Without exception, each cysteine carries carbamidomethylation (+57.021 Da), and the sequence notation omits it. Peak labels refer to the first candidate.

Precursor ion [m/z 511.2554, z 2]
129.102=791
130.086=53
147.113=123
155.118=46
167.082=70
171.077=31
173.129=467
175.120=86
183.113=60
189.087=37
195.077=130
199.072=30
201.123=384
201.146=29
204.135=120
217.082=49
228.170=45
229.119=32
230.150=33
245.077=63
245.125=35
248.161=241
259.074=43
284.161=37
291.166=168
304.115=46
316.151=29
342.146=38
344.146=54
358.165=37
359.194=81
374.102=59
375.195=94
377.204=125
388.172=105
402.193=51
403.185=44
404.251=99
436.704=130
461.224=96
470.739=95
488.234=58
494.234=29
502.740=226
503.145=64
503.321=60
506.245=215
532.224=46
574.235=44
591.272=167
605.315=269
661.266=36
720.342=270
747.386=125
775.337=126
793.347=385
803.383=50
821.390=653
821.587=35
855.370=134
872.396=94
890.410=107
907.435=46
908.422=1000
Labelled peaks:
129.102  y1-H2O
130.086  y1-NH3
147.113  y1
171.077  int(ST-H2O)
173.129  a2
183.113  b2-H2O
189.087  int(ST)
199.072  int(TN[Deamidated]-H2O)
201.123  b2
217.082  int(TN[Deamidated])
229.119  int(VE)
230.150  y2-H2O
248.161  y2
284.161  b3-H2O
304.115  int(STN[Deamidated])
316.151  int(TN[Deamidated]V)
344.146  int(N[Deamidated]VE)
359.194  y3-H2O
377.204  y3
402.193  y7-H2O^2
403.185  int(STN[Deamidated]V)
488.234  y4-H2O
502.740  prec-NH3^2
506.245  y4
605.315  y5
720.342  y6
803.383  y7-H2O
821.390  y7
890.410  y8-H2O
908.422  y8
Peptide: ISTN[Deamidated]VEETK [very strong]
Formula: C42H72N10O19
Backbone bonds with an ion: 8 of 8
Protein match: Apolipoprotein A-I (LOC127362115, A0A8P4GDQ8)

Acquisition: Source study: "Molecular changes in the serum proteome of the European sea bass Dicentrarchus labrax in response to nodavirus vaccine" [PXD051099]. The sample analysed here came from Dicentrarchus labrax. Experimental condition: material: blood serum. The peptides result from digestion with trypsin. Spectra were acquired on Orbitrap Exploris 480.